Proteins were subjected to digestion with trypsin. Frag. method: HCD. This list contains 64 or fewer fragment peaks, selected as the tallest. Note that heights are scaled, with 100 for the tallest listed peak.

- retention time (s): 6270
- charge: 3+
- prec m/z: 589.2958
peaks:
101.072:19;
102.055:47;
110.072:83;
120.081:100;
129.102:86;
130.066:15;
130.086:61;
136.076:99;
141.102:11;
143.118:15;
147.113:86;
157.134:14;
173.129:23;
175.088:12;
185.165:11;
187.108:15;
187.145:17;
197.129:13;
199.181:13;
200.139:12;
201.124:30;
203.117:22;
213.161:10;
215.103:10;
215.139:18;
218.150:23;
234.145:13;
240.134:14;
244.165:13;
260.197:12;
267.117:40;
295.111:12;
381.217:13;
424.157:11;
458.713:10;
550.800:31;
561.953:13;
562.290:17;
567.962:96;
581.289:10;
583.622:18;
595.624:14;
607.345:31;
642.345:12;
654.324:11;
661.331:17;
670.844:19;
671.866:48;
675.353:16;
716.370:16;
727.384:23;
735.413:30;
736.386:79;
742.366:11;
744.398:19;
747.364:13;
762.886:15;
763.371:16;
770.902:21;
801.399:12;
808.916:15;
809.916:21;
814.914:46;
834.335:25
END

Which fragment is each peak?
147.113: y1 +K, 218.150: y2 +A, 381.217: y3 +Y, 550.800: y9^2+, 607.345: y10^2+ +L, 671.866: y11^2+ +E, 736.386: y12^2+ +E, 809.916: y13^2+ +F, 295.111: b2 +M(ox)F, 424.157: b3 +E, 129.102: y1-18, 130.086: y1-17, 200.139: y2-18, 201.124: y2-17, 727.384: y12-18^2+, 801.399: y13-17^2+, 834.335: b7-17, 267.117: a2, 567.962: p-64^3+, 583.622: p-17^3+, 101.072: imm. Q, 102.055: imm. E, 110.072: imm. H, 120.081: imm. F, 136.076: imm. Y

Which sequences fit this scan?
M(ox)FEELGQRLQHYAK
P(correct): 99%